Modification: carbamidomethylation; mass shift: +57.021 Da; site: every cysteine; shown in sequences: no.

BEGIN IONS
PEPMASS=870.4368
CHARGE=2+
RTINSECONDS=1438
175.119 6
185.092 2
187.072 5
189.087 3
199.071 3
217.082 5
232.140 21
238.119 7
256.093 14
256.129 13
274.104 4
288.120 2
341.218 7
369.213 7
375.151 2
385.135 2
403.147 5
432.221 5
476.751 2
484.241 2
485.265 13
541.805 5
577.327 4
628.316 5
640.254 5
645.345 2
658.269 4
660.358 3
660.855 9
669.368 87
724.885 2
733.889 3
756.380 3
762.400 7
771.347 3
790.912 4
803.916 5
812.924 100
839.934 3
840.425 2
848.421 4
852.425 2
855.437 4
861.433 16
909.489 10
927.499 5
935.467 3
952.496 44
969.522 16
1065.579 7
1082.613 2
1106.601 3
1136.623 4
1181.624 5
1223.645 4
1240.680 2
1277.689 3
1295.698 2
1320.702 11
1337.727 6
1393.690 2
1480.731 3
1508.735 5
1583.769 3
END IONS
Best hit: DTGEPSALPVQGRAEGR
Match probability: 99%
Next best: none close
Modifications: none
Chemical formula: C71H118N24O27
Theoretical neutral mass: 1738.8598 Da
Matched intensity: 89%
Order not shown by the fragments: P9-Q11, G12-R13, A14-E15
Ion assignments: y1 = 175.12, internal PS = 185.09, internal GE = 187.07, a2 = 189.09, b2-H2O = 199.07, b2 = 217.08, y2 = 232.14, internal PSA-H2O = 238.12, b3-H2O = 256.09, internal PSA = 256.13, b3 = 274.10, internal TGE = 288.12, internal PSAL = 369.21, a4 = 375.15, b4-H2O = 385.14, b4 = 403.15, y4 = 432.22, y9-NH3^2 = 476.75, y9^2 = 485.27, y10^2 = 541.81, y11^2 = 577.33, y6-NH3 = 628.32, b7-H2O = 640.25, y6 = 645.35, b7 = 658.27, y13-H2O^2 = 660.36, y13-NH3^2 = 660.86, y13^2 = 669.37, y14-H2O^2 = 724.89, y14^2 = 733.89, y7-NH3 = 756.38, y15^2 = 762.40, b8 = 771.35, y16-H2O^2 = 803.92, y16^2 = 812.92, y8-NH3 = 855.44, prec-H2O^2 = 861.43, y9-NH3 = 952.50, y9 = 969.52, y10-NH3 = 1065.58, y10 = 1082.61, y11-NH3 = 1136.62, y12-NH3 = 1223.65, y12 = 1240.68, y13-NH3 = 1320.70, y13 = 1337.73, a15 = 1480.73, b15 = 1508.74

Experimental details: Sample details: run type: standard. Peptide fragmentation: HCD. Origin: chemical peptide synthesis.